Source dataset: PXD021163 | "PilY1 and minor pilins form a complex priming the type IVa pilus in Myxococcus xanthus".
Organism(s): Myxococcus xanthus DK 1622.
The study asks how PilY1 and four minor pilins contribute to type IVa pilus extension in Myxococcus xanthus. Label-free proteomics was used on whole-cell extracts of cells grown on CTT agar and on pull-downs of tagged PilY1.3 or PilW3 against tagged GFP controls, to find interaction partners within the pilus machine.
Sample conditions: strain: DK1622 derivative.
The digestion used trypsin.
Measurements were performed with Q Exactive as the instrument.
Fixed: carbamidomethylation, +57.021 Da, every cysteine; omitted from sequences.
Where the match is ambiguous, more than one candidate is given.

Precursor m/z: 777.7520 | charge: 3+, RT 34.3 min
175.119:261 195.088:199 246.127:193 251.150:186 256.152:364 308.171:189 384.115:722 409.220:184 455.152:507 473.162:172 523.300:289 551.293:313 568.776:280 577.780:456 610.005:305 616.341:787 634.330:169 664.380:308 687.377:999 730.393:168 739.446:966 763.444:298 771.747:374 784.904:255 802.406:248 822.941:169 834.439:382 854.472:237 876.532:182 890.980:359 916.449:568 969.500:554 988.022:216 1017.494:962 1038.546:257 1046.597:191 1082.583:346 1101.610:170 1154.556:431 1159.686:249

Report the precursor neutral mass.
2330.234 Da. Working: subtract the proton mass 1.00728 from the m/z, then multiply by 3.

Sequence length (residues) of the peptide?
The peptide has 23 residues.

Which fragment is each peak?
  175.119 y1
  195.088 int(GH)
  251.150 int(HL)
  308.171 int(GHL)
  409.220 int(LTGH)
  523.300 a6
  551.293 b6
  568.776 y11-H2O²⁺
  577.780 y11²⁺
  616.341 y6
  634.330 y12²⁺
  664.380 b7
  687.377 y7
  730.393 y21³⁺
  763.444 b8
  771.747 precursor-H2O³⁺
  784.904 y15²⁺
  802.406 y8
  822.941 b16²⁺
  834.439 y16²⁺
  876.532 b9
  890.980 y17²⁺
  916.449 y9
  988.022 y19²⁺
  1017.494 y10
  1038.546 y20²⁺
  1046.597 b11-H2O
  1154.556 y11
  1159.686 b12-H2O

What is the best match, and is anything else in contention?
#1 AALTGHLVLSTLHTNDAPGTVSR 99%